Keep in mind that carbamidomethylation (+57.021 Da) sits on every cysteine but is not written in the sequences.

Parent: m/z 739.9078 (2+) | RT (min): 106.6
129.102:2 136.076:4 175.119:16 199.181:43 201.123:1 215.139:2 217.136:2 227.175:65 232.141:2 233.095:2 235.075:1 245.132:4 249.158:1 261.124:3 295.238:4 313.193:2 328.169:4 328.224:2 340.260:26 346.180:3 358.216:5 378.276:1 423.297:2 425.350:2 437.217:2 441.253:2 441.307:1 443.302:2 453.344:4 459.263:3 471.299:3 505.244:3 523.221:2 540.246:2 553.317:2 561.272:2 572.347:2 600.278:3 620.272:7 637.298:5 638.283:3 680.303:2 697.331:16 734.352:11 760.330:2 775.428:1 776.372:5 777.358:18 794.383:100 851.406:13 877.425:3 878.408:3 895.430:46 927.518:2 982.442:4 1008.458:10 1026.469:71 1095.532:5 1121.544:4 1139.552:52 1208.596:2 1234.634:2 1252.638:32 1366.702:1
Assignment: LIILMTPPYFDR
Confidence: high, 99%
Could also be: none
Formula: C71H111N15O17S | Calculated monoisotopic mass: 1477.8003 Da | Share of listed intensity explained: 88% | Bond coverage: 9 of 11 | Protein: Adenylate kinase 8 (g.17933, A0A1B6FAH0) | Residues: 63-74 | Observed mass: 1477.801 Da | Residues the ladder does not order: F10-D11
Peak assignments:
* 794.383 = y(6)
* 1026.469 = y(8)
* 227.175 = b(2)
* 1139.552 = y(9)
* 895.430 = y(7)
* 199.181 = a(2)
* 1252.638 = y(10)
* 340.260 = b(3)
* 777.358 = y(6)-NH3
* 697.331 = y(5)
* 175.119 = y(1)
* 1008.458 = y(8)-H2O
* 620.272 = internal-PPYFD
* 358.216 = internal-ILM
* 776.372 = y(6)-H2O
* 1121.544 = y(9)-H2O
* 245.132 = internal-LM
* 453.344 = b(4)
* 136.076 = imm. Y
* 328.169 = internal-LMT-H2O
* 346.180 = internal-LMT
* 600.278 = y(4)
* 471.299 = internal-IILM
* 505.244 = internal-PPYF
* 877.425 = y(7)-H2O
* 878.408 = y(7)-NH3
* 261.124 = internal-PY
* 459.263 = internal-ILMT
* 680.303 = y(5)-NH3
* 217.136 = internal-LM-CO
* 1234.634 = y(10)-H2O
* 233.095 = internal-MT
* 523.221 = internal-PYFD
* 425.350 = a(4)
* 437.217 = y(3)
* 561.272 = y(9)-H2O^2+

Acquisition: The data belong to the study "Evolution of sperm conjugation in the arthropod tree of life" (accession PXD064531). The sample: organism: Cuerna striata; material: spermatostyles (pooled from several males); extract: SDS-PAGE gel slice, in-gel tryptic digest; fraction: gel slice 2. Protease used: trypsin. Data were collected on Orbitrap Fusion Lumos.